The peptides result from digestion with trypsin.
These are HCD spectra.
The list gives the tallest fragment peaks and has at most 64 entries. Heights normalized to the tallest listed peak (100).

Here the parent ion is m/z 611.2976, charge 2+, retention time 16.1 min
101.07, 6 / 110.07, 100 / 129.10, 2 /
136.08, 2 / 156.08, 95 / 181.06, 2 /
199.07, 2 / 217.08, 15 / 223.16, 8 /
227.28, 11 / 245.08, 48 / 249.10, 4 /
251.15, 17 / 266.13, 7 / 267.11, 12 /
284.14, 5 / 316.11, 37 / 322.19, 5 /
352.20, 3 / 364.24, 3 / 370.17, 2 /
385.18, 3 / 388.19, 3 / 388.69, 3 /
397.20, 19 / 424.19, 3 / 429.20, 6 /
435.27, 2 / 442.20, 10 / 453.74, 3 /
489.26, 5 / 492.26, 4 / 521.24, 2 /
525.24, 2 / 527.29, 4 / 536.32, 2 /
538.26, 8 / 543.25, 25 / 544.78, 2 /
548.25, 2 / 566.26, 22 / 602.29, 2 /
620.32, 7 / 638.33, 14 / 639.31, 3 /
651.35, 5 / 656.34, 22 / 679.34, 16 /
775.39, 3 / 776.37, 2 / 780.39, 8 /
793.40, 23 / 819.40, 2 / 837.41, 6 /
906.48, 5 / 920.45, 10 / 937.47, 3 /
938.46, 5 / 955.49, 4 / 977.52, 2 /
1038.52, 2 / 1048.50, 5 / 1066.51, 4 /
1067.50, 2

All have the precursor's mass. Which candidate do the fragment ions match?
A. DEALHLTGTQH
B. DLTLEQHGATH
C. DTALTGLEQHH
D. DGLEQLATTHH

A; DEALHLTGTQH. Matched b and y ions: 21 for A, 4 for B, 3 for C and 5 for D.

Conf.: 99%
Ions assigned:
156.08 → y1
284.14 → y2
385.18 → y3
442.20 → y4
543.25 → y5
656.34 → y6
793.40 → y7
397.20 → y7++
906.48 → y8
453.74 → y8++
977.52 → y9
489.26 → y9++
245.08 → b2
316.11 → b3
429.20 → b4
566.26 → b5
679.34 → b6
780.39 → b7
837.41 → b8
938.46 → b9
1066.51 → b10
266.13 → y2-H2O
267.11 → y2-NH3
424.19 → y4-H2O
525.24 → y5-H2O
638.33 → y6-H2O
639.31 → y6-NH3
775.39 → y7-H2O
776.37 → y7-NH3
388.19 → y7-H2O++
388.69 → y7-NH3++
544.78 → y10-H2O++
548.25 → b5-H2O
819.40 → b8-H2O
920.45 → b9-H2O
1048.50 → b10-H2O
217.08 → a2
538.26 → a5
651.35 → a6
1038.52 → a10
602.29 → parent-H2O++
223.16 → internal LH-CO
251.15 → internal LH
322.19 → internal ALH
352.20 → internal HLT
364.24 → internal LHL
435.27 → internal ALHL
101.07 → Q immonium
110.07 → H immonium